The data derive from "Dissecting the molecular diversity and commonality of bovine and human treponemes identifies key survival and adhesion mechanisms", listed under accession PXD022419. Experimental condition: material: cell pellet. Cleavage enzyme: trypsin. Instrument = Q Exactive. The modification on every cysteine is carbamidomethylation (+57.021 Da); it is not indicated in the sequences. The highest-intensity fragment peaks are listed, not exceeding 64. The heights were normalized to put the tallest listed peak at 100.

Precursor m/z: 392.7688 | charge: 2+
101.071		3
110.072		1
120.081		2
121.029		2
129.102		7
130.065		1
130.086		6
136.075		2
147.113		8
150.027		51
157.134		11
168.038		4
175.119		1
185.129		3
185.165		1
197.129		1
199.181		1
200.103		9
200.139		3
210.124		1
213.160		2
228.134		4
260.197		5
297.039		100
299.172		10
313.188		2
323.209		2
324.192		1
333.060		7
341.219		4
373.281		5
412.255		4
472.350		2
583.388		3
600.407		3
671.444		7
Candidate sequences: {"LAQVLIK": 0.99}
Calculated mass: 783.5218 Da
Explained intensity: 29%
Backbone bonds with an ion: 6 of 6
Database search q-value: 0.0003
Annotated peaks:
mz,ion
147.113,y(1)
260.197,y(2)
373.281,y(3)
472.350,y(4)
600.407,y(5)
671.444,y(6)
185.129,b(2)
313.188,b(3)
412.255,b(4)
129.102,y(1)-H2O
130.086,y(1)-NH3
583.388,y(5)-NH3
157.134,a(2)
299.172,AQV internal
341.219,QVL internal
101.071,imm Q